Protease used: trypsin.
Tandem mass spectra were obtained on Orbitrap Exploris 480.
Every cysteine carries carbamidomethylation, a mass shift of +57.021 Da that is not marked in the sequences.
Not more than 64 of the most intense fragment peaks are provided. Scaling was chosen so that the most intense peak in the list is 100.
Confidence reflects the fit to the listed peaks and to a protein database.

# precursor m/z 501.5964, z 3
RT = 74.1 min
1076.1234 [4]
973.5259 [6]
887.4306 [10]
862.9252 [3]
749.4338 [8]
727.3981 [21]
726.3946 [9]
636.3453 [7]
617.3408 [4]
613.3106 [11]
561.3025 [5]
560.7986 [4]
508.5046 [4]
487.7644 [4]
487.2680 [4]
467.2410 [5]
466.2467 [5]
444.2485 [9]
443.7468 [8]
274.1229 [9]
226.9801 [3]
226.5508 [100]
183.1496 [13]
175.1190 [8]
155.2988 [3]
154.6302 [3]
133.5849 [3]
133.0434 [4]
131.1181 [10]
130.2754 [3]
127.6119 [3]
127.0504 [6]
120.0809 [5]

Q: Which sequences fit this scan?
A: GDPIFSHINFSLR, 0.99

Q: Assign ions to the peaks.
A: y1 = 175.1190, y5 = 636.3453, y6 = 749.4338, y7++ = 443.7468, y8 = 973.5259, y8++ = 487.2680, y9++ = 560.7986, y10++ = 617.3408, y11+++ = 444.2485, immonium F = 120.0809, y9++ iso1 = 561.3025